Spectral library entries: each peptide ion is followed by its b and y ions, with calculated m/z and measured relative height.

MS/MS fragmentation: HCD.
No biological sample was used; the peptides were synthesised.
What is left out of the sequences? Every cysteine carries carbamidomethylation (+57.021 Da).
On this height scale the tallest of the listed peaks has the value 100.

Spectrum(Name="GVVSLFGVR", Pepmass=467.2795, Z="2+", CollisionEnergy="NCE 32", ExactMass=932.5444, masses=np.array([157.097, 175.119, 256.166, 274.187, 296.184, 331.209, 343.198, 478.277, 591.361, 660.372, 678.393, 759.440, 777.462]), heights=np.array([26, 9, 7, 1, 2, 16, 3, 42, 28, 3, 100, 3, 54]), ion=["b2", "y1", "b3", "y2", "y5^2", "y3", "b4", "y4", "y5", "b7", "y6", "b8", "y7"])

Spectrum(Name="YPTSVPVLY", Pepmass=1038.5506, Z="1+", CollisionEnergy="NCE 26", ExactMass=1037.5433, masses=np.array([182.081, 261.123, 295.165, 362.171, 394.234, 449.203, 491.286, 548.271, 590.355, 645.324, 677.387, 744.393, 778.435, 857.477, 875.487]), heights=np.array([1, 3, 13, 6, 1, 9, 100, 72, 5, 3, 1, 11, 1, 12, 2]), ion=["y1", "b2", "y2", "b3", "y3", "b4", "y4", "b5", "y5", "b6", "y6", "b7", "y7", "b8", "y8"])

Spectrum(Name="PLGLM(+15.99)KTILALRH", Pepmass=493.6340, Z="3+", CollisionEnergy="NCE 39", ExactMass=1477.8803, masses=np.array([156.077, 211.144, 248.653, 268.166, 305.195, 312.178, 379.217, 381.250, 412.261, 425.262, 435.760, 476.309, 496.299, 528.285, 549.826, 609.383, 634.879, 656.380, 691.421, 722.467, 757.428, 823.515, 870.512, 951.610]), heights=np.array([69, 27, 2, 26, 4, 11, 5, 16, 2, 21, 1, 2, 79, 6, 3, 100, 6, 6, 5, 48, 4, 56, 2, 18]), ion=["y1", "b2", "y4^2", "b3", "y5^2", "y2", "b7^2", "b4", "y7^2", "y3", "b8^2", "y8^2", "y4", "b5", "y9^2", "y5", "y11^2", "b6", "y12^2", "y6", "b7", "y7", "b8", "y8"])

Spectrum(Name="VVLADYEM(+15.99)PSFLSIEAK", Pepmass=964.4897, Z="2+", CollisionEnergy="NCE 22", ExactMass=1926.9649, masses=np.array([147.113, 199.144, 218.150, 312.228, 347.193, 383.265, 460.277, 498.292, 547.309, 569.794, 660.393, 661.356, 715.847, 773.361, 790.398, 807.461, 808.879, 865.421, 894.493, 914.956, 937.434, 991.546, 1034.486, 1121.518, 1138.581, 1267.624, 1381.671, 1430.687, 1468.703, 1545.714, 1581.787, 1616.751, 1710.829, 1729.835, 1781.867]), heights=np.array([6, 38, 17, 36, 33, 22, 12, 25, 32, 1, 14, 21, 4, 4, 22, 6, 16, 50, 4, 3, 45, 100, 1, 2, 29, 26, 6, 17, 2, 21, 2, 11, 2, 4, 1]), ion=["y1", "b2", "y2", "b3", "y3", "b4", "y4", "b5", "y5", "y10^2", "y6", "b6", "y12^2", "y13^2", "b7", "y7", "y14^2", "y15^2", "y8", "y16^2", "b8", "y9", "b9", "b10", "y10", "y11", "b12", "y12", "b13", "y13", "b14", "y14", "b15", "y15", "b16"])

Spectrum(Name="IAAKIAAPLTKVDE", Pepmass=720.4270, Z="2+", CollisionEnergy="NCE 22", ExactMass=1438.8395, masses=np.array([148.060, 185.128, 256.166, 263.087, 362.156, 384.261, 475.805, 490.251, 497.345, 539.853, 568.382, 589.387, 591.298, 592.848, 628.366, 639.419, 646.900, 663.885, 801.435, 849.556, 872.472, 943.509, 950.603, 1056.594, 1177.767, 1184.688]), heights=np.array([3, 8, 7, 6, 5, 24, 2, 10, 39, 10, 29, 100, 9, 15, 25, 55, 97, 9, 60, 9, 29, 41, 13, 25, 2, 2]), ion=["y1", "b2", "b3", "y2", "y3", "b4", "b10^2", "y4", "b5", "b11^2", "b6", "b12^2", "y5", "y11^2", "y12^2", "b7", "b13^2", "y13^2", "y7", "b9", "y8", "y9", "b10", "y10", "b12", "y11"])